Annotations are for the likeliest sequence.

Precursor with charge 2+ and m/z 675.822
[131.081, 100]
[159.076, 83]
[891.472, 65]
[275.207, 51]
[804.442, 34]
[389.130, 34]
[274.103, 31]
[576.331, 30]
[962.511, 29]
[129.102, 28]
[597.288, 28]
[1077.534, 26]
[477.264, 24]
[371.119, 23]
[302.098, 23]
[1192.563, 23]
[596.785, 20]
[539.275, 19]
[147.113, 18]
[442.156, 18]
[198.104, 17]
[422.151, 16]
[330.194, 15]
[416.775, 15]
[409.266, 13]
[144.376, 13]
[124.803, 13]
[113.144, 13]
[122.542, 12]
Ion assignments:
- y1-H2O, 129.102
- a2, 131.081
- y1, 147.113
- b2, 159.076
- b3, 274.103
- y2, 275.207
- internal ADD, 302.098
- b4-H2O, 371.119
- b4, 389.130
- b5-H2O, 442.156
- y4, 477.264
- y10++, 539.275
- y5, 576.331
- y11++, 596.785
- y11++ iso1, 597.288
- y7, 804.442
- y8, 891.472
- y9, 962.511
- y10, 1077.534
- y11, 1192.563
Rank 1: SADDASEVVSDKK
Conf.: 0.99
Other candidates: nothing close
Modifications: none; Calculated mass: 1349.6311 Da; Observed mass: 1349.629 Da

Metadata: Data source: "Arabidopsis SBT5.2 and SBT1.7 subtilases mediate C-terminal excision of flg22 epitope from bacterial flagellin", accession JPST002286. Experimental condition: organism: Arabidopsis thaliana; strain: Columbia; material: native 2D gel piece of submerged culture medium; genotype: wild type; medium: B5 liquid medium with 1% sucrose; extract: in-gel Lys-C/trypsin digest. Enzyme used for proteolysis: trypsin. Fragmentation was carried out by HCD, with Q Exactive as the instrument.